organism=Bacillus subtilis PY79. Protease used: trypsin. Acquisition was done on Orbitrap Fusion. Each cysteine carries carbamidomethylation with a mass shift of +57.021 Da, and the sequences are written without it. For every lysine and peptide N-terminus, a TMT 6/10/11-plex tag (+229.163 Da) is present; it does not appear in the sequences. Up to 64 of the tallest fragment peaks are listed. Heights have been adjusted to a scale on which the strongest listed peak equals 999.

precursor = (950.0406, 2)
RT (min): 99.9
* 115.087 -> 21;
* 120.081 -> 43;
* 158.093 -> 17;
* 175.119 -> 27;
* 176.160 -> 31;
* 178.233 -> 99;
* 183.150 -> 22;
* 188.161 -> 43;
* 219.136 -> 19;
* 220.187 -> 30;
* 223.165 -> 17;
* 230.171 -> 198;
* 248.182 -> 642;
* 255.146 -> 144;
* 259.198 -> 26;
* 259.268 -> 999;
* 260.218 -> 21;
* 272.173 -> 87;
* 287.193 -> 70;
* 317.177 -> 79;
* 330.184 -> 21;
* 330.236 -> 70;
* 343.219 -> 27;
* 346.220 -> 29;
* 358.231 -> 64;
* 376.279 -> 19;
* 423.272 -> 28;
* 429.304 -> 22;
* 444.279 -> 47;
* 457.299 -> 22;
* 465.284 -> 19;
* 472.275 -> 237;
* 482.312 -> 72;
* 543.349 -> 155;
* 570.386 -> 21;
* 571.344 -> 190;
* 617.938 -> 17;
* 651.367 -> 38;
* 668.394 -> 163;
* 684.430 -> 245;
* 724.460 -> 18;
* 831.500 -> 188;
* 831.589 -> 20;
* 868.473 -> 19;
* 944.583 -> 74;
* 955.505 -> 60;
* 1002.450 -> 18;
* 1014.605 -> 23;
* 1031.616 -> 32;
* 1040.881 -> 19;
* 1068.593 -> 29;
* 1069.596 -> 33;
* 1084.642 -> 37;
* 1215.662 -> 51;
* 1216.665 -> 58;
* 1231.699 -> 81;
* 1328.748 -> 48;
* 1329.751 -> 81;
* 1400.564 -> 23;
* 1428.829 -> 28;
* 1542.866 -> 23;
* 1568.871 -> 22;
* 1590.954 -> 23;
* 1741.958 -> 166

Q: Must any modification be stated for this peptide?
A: None to report.

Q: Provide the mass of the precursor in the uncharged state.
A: In daltons, 1898.067, from (m/z − 1.00728) × 2.

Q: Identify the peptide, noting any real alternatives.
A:
  GANVLFISAEWPLPR, 99%

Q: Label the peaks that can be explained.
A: Imm-F (120.081) | y(1)-NH3 (158.093) | y(1) (175.119) | intact tag (230.171) | y(2)-NH3 (255.146) | a(1) (259.198) | y(2) (272.173) | b(1) (287.193) | a(2) (330.236) | b(2) (358.231) | a(3) (444.279) | y(4)-NH3 (465.284) | b(3) (472.275) | y(4) (482.312) | a(4) (543.349) | b(4) (571.344) | y(5)-NH3 (651.367) | y(5) (668.394) | b(5) (684.430) | b(6) (831.500) | y(7) (868.473) | b(7) (944.583) | y(8) (955.505) | b(8) (1031.616) | y(9) (1068.593) | y(9) M+1 (1069.596) | b(9)-H2O (1084.642) | y(10) (1215.662) | y(10) M+1 (1216.665) | b(10) (1231.699) | y(11) (1328.748)

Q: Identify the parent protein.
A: 2-oxoglutaramate amidase (mtnU, O31664), residues 161 to 175.